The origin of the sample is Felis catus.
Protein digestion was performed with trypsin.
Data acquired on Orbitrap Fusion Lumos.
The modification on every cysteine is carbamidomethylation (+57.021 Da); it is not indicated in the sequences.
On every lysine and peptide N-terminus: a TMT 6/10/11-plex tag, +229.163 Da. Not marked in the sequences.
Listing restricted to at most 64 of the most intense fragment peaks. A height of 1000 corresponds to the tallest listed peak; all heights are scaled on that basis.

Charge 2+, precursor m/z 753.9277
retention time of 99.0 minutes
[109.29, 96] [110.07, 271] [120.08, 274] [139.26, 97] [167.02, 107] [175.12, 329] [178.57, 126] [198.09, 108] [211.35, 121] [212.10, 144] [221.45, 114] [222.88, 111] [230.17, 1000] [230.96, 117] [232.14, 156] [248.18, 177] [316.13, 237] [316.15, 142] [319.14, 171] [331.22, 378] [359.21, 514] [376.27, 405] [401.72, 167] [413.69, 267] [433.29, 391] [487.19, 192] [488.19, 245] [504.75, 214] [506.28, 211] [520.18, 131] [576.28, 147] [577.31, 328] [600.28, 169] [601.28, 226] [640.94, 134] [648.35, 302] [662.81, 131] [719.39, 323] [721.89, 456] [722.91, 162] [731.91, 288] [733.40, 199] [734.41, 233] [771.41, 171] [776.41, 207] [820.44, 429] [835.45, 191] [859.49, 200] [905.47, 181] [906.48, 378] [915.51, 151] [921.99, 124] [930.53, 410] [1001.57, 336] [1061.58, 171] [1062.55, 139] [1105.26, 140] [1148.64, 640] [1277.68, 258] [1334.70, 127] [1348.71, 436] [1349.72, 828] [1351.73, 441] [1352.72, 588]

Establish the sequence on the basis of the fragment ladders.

Precursor m/z 753.9277 at 2+ works out to 1505.841 Da neutral mass.

The y series is read from the C-terminus and starts from water plus a proton (19.018):
y1 175.12: +156.10 = R
y2 232.14: +57.02 = G
y(n) 859.49: +627.35 = unidentified residues
y(n) 930.53: +71.04 = A
y(n) 1001.57: +71.04 = A
y(n) 1148.64: +147.07 = F
MH+ - last y ion: 358.21 = E with the terminal +229.16

b ions in order from the N-terminus, measured from a proton (1.007):
b1 359.21: +358.20 = E with the terminal +229.16
b2 506.28: +147.07 = F
b3 577.31: +71.03 = A
b4 648.35: +71.04 = A
b5 719.39: +71.04 = A
b6 820.44: +101.05 = T
b8 1061.58: +241.14 = a gap (could be L/I + Q, in either order)

Between the cleavages of b 1061.58 and y 232.14, by the precursor mass: 214.14 = a gap (could be L/I + T, in either order)

That gives EFAAAT{241.14}{214.14}GR; these steps do not settle the rest.

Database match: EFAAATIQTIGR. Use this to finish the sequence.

The gap of 241.14 is IQ, calculated 241.143.
The gap of 214.14 is TI, calculated 214.132.
Total: 1505.840 Da calculated, 1505.841 Da from the precursor.

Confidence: confident, 99%
Fragment ions:
ion	m/z
imm(F)	120.08
y1	175.12
tag ion	230.17
y2	232.14
a1	331.22
b1	359.21
b2	506.28
b3	577.31
b4	648.35
b5	719.39
b6	820.44
y8	859.49
b7-H2O	915.51
y9	930.53
y10	1001.57
b8	1061.58
y11	1148.64